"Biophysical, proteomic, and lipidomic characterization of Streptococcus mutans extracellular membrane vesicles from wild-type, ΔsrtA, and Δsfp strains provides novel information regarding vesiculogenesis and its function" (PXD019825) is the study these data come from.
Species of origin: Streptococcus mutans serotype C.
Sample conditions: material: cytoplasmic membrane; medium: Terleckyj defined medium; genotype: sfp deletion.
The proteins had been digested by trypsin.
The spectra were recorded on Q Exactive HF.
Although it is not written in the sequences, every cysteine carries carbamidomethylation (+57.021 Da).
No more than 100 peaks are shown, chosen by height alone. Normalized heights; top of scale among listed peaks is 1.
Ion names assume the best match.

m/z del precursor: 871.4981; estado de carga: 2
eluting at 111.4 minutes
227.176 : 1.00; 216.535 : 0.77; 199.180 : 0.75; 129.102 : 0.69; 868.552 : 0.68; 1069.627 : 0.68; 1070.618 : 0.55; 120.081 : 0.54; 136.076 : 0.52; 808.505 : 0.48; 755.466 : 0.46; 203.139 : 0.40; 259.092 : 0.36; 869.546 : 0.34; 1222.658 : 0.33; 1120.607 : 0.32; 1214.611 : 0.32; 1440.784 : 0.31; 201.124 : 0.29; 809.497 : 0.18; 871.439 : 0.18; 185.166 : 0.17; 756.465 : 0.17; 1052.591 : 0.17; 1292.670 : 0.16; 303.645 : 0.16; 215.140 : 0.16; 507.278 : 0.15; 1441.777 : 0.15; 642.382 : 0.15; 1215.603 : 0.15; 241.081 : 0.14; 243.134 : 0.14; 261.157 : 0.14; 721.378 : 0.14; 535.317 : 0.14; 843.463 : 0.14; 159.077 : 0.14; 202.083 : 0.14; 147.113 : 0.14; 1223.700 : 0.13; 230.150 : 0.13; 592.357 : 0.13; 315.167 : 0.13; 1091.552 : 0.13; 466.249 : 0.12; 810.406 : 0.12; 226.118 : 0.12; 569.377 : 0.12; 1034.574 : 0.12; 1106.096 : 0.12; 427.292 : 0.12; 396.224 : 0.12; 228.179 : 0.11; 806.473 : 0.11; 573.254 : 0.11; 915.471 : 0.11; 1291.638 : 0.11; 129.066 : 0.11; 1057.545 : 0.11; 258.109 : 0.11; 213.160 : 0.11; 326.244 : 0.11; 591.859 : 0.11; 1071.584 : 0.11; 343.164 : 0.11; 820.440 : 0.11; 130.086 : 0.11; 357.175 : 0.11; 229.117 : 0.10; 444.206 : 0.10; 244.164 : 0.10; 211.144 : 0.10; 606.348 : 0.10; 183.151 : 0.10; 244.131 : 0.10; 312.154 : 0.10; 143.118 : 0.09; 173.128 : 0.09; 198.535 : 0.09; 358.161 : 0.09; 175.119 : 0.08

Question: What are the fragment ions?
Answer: [(199.180, "a2+"), (203.139, "y2+"), (227.176, "b2+"), (228.179, "b2+ iso1"), (315.167, "int. ISN"), (326.244, "b3+"), (357.175, "int. NIE"), (358.161, "int. EEV"), (427.292, "b4+"), (444.206, "int. SNIE"), (535.317, "b10++"), (591.859, "b11++"), (592.357, "b11++ iso1"), (755.466, "b7+"), (756.465, "b7+ iso1"), (868.552, "b8+"), (1052.591, "b10-NH3+"), (1069.627, "b10+"), (1440.784, "b13+"), (1441.777, "b13+ iso1")]

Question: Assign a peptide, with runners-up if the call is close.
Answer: LLVTKEAISNIEEVLA, probability 99%

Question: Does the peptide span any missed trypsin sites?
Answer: Count: 1. Location: after K5.

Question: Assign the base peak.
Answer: Assignment for m/z 227.176: b2+, i.e. the first 2 residues (LL), charge 1+.

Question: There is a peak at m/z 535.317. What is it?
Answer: At m/z 535.317 the ion is b10++, which denotes the first 10 residues (LLVTKEAISN), charge 2+.

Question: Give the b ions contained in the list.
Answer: b2, b3, b4, b7, b8, b10, b11 and b13.